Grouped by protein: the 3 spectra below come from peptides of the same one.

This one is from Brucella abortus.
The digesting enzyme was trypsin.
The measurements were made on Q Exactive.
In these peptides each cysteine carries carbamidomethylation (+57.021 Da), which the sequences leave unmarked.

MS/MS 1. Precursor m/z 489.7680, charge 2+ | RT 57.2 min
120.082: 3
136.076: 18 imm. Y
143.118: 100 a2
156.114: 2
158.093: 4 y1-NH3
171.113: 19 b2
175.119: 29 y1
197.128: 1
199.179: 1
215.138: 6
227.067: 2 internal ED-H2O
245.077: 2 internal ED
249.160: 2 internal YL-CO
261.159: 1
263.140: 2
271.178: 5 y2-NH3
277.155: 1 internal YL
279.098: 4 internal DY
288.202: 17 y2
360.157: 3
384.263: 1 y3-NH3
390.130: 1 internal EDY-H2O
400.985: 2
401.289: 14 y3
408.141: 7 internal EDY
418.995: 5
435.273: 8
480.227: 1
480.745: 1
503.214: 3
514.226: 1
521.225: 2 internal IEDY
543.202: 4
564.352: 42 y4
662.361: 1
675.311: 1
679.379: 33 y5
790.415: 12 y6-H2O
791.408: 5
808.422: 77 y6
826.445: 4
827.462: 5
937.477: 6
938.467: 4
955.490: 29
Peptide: GIEDYLLR
P(correct): 99%

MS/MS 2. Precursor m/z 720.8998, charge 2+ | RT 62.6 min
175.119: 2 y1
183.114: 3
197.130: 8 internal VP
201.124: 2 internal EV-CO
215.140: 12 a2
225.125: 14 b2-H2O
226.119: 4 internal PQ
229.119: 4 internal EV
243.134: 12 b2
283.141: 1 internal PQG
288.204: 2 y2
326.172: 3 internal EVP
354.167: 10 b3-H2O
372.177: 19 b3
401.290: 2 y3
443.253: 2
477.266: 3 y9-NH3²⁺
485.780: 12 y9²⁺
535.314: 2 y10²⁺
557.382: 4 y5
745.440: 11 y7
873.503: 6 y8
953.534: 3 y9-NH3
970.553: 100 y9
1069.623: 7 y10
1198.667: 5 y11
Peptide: ELEVPQGMGVILR
P(correct): 99%

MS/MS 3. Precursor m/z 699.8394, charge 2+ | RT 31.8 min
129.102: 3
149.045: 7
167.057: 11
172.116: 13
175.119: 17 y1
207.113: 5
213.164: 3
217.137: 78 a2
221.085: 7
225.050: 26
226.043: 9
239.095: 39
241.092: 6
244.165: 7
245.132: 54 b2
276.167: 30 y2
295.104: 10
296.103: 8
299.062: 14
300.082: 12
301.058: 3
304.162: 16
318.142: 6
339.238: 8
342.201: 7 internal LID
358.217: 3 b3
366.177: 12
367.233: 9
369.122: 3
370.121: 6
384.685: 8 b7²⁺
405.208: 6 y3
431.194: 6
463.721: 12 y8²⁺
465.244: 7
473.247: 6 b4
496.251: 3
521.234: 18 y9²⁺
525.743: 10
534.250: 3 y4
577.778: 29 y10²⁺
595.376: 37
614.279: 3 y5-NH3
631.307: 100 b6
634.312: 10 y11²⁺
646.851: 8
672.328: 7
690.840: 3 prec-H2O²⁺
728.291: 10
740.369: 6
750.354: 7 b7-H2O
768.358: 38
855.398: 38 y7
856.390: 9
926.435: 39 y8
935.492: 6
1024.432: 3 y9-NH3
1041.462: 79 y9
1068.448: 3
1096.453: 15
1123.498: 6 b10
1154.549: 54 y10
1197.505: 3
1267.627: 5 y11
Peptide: MLIDASHPEETR
P(correct): 99%

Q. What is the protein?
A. Ribonuclease E (rne, Q57DJ7).

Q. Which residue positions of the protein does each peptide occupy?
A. MLIDASHPEETR (5-16), ELEVPQGMGVILR (286-298), GIEDYLLR (554-561).

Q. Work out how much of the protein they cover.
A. The protein has 922 residues and they cover 33 of them (4%).